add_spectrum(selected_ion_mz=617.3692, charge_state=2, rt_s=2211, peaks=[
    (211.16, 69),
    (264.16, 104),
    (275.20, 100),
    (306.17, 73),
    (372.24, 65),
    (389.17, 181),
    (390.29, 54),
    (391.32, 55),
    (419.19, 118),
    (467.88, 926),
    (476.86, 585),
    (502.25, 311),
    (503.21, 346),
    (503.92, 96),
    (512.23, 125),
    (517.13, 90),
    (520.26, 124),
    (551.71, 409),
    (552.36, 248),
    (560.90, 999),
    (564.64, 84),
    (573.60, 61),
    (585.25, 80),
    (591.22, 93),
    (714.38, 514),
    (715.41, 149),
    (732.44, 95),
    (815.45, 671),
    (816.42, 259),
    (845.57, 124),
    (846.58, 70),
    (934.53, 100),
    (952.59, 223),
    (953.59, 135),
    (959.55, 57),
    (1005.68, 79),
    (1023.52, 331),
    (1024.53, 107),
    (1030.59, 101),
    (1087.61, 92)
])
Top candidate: LPAHTIVLNAGK
Match probability: 99%
Precursor mass error: -0.2 ppm
Matched intensity: 85%
Cleavages seen: 10 of 11
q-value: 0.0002
Precursor neutral mass: 1232.724 Da
Assignments: y11^2+ = 560.90, y9-H2O^2+ = 467.88, y8 = 815.45, y9^2+ = 476.86, y7 = 714.38, y10-H2O^2+ or b5-NH3 = 503.21, y10 = 1023.52, y5 = 502.25, y8 isotope = 816.42, y9 = 952.59, y4 = 389.17, y7 isotope = 715.41, y9 isotope = 953.59, y10^2+ = 512.23, b5 = 520.26, b8 = 845.57, b4 = 419.19, y10 isotope = 1024.53, b3-H2O = 264.16, b10 = 1030.59, y9-H2O = 934.53, y3 = 275.20, b7 = 732.44, b11 = 1087.61, y10-H2O = 1005.68, b8 isotope = 846.58, b2 = 211.16, y4-NH3 = 372.24, b9 = 959.55, a4 = 391.32, y4 isotope = 390.29

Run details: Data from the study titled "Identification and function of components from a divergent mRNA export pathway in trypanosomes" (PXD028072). The biological source of the sample is Trypanosoma cruzi Dm28c. Sample conditions: strain: Dm28c; genotype: wild type. Enzyme used for proteolysis: trypsin. Measurements were performed with LTQ Orbitrap XL ETD as the instrument. Fragment tolerance: 0.5 m/z.